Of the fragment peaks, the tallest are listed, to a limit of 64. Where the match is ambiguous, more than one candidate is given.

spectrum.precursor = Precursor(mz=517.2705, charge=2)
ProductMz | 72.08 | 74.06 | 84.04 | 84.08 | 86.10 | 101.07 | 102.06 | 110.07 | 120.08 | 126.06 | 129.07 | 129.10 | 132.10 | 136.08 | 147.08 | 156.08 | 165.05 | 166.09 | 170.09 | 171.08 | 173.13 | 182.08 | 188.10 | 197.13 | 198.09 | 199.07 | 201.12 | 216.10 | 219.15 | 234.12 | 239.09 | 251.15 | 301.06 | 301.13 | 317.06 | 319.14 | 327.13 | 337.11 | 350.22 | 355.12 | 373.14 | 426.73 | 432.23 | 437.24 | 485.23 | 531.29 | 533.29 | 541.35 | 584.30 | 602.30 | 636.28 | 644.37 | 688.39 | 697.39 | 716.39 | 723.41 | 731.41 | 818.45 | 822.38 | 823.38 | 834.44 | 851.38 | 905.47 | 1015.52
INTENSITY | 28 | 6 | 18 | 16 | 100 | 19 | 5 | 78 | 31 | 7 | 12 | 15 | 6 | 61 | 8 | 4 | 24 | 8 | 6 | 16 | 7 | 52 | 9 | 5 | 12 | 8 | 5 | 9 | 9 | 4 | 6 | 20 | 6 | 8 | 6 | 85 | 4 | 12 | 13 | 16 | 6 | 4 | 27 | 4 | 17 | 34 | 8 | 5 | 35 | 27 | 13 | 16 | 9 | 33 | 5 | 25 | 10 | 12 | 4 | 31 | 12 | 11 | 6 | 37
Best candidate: QSSSLVLHY 99%
Molecular formula: C46H72N12O15
Monoisotopic mass: 1032.5240 Da
Precursor mass error: +2.4 ppm
Share of listed intensity explained: 64%
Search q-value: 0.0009
Protein: Zinc finger protein 514 (ZNF514, Q96K75)
Residues: 271-279
Species: Homo sapiens
Measured neutral mass: 1032.526 Da
Residues whose order the peaks leave open: none
Peak labels: 182.08 y(1); 319.14 y(2); 432.23 y(3); 531.29 y(4); 644.37 y(5); 731.41 y(6); 818.45 y(7); 905.47 y(8); 216.10 b(2); 426.73 b(8)^2; 301.13 y(2)-18; 198.09 b(2)-18; 199.07 b(2)-17; 373.14 b(4)-17; 485.23 b(5)-18; 584.30 b(6)-18; 697.39 b(7)-18; 834.44 b(8)-18; 101.07 a(1); 188.10 a(2); 173.13 SL-28 internal; 201.12 SL internal; 251.15 LH internal; 350.22 VLH internal; 72.08 imm(V); 84.04 imm(Q-17); 86.10 imm(L/I); 110.07 imm(H); 136.08 imm(Y)

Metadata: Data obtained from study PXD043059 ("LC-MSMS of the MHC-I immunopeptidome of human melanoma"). Derived from Homo sapiens. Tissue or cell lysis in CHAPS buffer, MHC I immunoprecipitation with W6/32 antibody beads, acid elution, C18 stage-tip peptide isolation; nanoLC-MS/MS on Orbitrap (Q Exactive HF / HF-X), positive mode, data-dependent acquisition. Sample conditions: extract: MHC class I immunoprecipitated peptides. The experiment did not involve protease digestion of the sample.